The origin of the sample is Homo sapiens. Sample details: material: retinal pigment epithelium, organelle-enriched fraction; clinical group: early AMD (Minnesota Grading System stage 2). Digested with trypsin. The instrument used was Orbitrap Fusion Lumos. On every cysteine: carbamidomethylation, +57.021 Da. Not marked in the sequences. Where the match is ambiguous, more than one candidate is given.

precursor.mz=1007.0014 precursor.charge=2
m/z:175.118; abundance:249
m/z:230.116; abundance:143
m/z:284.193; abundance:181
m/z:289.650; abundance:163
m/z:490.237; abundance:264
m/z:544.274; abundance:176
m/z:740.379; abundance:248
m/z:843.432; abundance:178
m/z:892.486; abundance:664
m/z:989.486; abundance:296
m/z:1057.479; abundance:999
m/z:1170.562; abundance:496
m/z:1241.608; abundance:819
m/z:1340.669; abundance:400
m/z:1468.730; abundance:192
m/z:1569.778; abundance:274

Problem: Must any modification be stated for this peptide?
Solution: No, nothing to report.

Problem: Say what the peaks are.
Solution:
* 175.118 = y1
* 490.237 = y4
* 740.379 = y6
* 1057.479 = y9
* 1170.562 = y10
* 1241.608 = y11
* 1340.669 = y12
* 1468.730 = y13
* 1569.778 = y14
* 284.193 = b3
* 843.432 = b8

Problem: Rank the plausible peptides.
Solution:
  VALCTQVALGMEHLSNNR, 99%

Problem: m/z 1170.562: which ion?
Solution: m/z 1170.562: y10, the last 10 residues (LGMEHLSNNR), charge 1+.

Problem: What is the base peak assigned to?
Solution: The peak at m/z 1057.479 belongs to y9, i.e. the last 9 residues (GMEHLSNNR), charge 1+.